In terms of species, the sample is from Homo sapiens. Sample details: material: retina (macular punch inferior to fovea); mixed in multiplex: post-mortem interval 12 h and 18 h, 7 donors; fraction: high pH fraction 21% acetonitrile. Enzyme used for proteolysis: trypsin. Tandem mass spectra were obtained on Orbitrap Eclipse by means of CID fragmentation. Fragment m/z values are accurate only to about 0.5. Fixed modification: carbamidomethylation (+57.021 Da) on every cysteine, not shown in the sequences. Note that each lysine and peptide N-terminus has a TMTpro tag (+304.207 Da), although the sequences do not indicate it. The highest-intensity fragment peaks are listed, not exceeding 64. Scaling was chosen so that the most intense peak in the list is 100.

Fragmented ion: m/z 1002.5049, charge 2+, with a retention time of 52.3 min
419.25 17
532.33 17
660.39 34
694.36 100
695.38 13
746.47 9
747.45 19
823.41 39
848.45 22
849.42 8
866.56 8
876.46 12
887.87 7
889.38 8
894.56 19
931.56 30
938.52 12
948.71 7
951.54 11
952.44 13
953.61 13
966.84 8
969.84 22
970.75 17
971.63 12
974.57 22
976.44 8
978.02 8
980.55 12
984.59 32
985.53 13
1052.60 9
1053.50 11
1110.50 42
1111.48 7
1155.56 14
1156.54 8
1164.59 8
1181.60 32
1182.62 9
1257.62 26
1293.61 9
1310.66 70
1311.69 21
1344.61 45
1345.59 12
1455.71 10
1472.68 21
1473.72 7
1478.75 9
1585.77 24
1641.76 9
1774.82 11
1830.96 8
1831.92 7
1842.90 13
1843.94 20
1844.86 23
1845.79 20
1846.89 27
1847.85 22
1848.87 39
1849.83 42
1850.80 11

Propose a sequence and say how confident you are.
NLQSFGTEEPAYSTR
Probability: 0.99

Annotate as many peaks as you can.
419.25: b1
532.33: b2
660.39: b3
694.36: y6
695.38: y6 iso1
747.45: b4
823.41: y7
866.56: a5
876.46: b5-H2O
894.56: b5
951.54: b6
952.44: y8
1052.60: b7
1053.50: y9
1110.50: y10
1111.48: y10 iso1
1164.59: b8-NH3
1181.60: b8
1182.62: b8 iso1
1257.62: y11
1293.61: b9-NH3
1310.66: b9
1311.69: b9 iso1
1344.61: y12
1345.59: y12 iso1
1455.71: y13-NH3
1472.68: y13
1473.72: y13 iso1
1478.75: b11
1585.77: y14
1641.76: b12

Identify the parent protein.
Histone acetyltransferase KAT7 (KAT7, O95251), residues 61 to 75.

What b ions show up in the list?
b1, b2, b3, b4, b5, b6, b7, b8, b9, b11 and b12.